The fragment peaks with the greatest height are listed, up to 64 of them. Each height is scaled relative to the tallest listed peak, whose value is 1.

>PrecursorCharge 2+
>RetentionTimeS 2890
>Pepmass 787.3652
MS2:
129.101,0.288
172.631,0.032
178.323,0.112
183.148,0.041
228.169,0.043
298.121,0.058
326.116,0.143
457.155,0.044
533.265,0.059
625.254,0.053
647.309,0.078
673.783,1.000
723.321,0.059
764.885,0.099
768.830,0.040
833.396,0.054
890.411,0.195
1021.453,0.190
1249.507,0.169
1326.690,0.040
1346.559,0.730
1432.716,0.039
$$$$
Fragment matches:
228.17 b2+
298.12 int. PC[+125.0477]-CO
326.12 int. PC[+125.0477]
457.16 int. PC[+125.0477]M
533.27 y5+
625.25 y10++
647.31 y6+
673.78 y11++
723.32 y12++
833.40 y7+
890.41 y8+
1021.45 y9+
1249.51 y10+
1346.56 y11+
Possible sequences:
#1 KVPC[+125.0477]MGWNGATER, probability 99%
Modified residues: N-ethylmaleimide on C4
Chemical formula: C67H104N20O20S2
Calculated monoisotopic mass: 1572.7177 Da
Error: -1.2 ppm
Matched intensity: 81%
Bonds covered: 8 of 12
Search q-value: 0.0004
Measured neutral mass: 1572.716 Da
Order taken from the database: G9-R13

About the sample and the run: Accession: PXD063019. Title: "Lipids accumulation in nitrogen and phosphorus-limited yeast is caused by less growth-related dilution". The study's record names Yarrowia lipolytica and Rhodotorula toruloides. Experimental condition: strain: IFO0880; material: cells; method: label-free data-dependent acquisition, Orbitrap Fusion Lumos. Proteins were digested with trypsin. The peptide ions were fragmented by HCD.